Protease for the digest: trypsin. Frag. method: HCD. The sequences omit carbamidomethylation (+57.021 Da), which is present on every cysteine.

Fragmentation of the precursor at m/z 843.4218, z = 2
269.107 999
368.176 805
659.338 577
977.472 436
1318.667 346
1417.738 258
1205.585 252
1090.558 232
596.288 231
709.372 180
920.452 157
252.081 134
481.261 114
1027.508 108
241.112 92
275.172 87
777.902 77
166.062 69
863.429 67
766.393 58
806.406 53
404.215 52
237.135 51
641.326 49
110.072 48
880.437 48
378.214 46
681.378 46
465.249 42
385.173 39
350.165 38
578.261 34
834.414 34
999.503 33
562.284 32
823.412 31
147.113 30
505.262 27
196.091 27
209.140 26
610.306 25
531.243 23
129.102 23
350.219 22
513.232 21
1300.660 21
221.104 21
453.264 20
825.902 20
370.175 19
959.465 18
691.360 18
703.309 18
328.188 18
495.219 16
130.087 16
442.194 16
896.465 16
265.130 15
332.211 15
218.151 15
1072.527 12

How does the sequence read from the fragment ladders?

Charge 2+ and m/z 843.4218 put the neutral mass of the precursor at 1684.829 Da.

y series, reading in from the C-terminus, initial value water plus a proton (19.018):
y1 147.113: +128.095 = K
y2 218.151: +71.038 = A
y3 275.172: +57.021 = G
y4 404.215: +129.043 = E
y5 505.262: +101.047 = T
y6 562.284: +57.022 = G
y7 659.338: +97.054 = P
y8 806.406: +147.068 = F
y9 863.429: +57.023 = G
y10 920.452: +57.023 = G
y11 977.472: +57.020 = G
y12 1090.558: +113.086 = L/I
y13 1205.585: +115.027 = D
y14 1318.667: +113.082 = L/I
y15 1417.738: +99.071 = V
Intact peptide (MH+) less the final y ion: 268.10 = tentatively H + M, order unknown

Reading from the N-terminal end, the b series starts at a proton (1.007):
b2 269.107: +268.100 = tentatively H + M, order unknown
b3 368.176: +99.069 = V
b4 481.261: +113.085 = L/I
b5 596.288: +115.027 = D
b6 709.372: +113.084 = L/I
b7 766.393: +57.021 = G
b8 823.412: +57.019 = G
b9 880.437: +57.025 = G
b10 1027.508: +147.071 = F

Combined: [268.100 Da]VLDLGGGFPGTEGAK. These steps give only the mass of each gap. L is written for L/I.

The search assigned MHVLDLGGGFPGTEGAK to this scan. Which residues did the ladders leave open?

MH weighs 268.099, for the gap of 268.100.
Total: 1684.824 Da calculated, 1684.829 Da from the precursor.

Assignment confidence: 0.99
Marked peaks:
269.107: b(2)
368.176: b(3)
659.338: y(7)
977.472: y(11)
1318.667: y(14)
1417.738: y(15)
1205.585: y(13)
1090.558: y(12)
596.288: b(5)
709.372: b(6)
920.452: y(10)
481.261: b(4)
1027.508: b(10)
241.112: a(2)
275.172: y(3)
777.902: y(16)++
863.429: y(9)
766.393: b(7)
806.406: y(8)
404.215: y(4)
237.135: internal-HV
641.326: y(7)-H2O
110.072: H immonium
880.437: b(9)
681.378: a(6)
465.249: internal-HVLD
385.173: internal-PGTE
350.165: b(3)-H2O
834.414: p-H2O++
562.284: y(6)
823.412: b(8)
147.113: y(1)
505.262: y(5)
209.140: internal-HV-CO
129.102: y(1)-H2O
350.219: internal-HVL
513.232: internal-PGTEGA
1300.660: y(14)-H2O
453.264: a(4)
959.465: y(11)-H2O
691.360: b(6)-H2O
328.188: internal-VLD
130.087: y(1)-NH3
442.194: internal-PGTEG
218.151: y(2)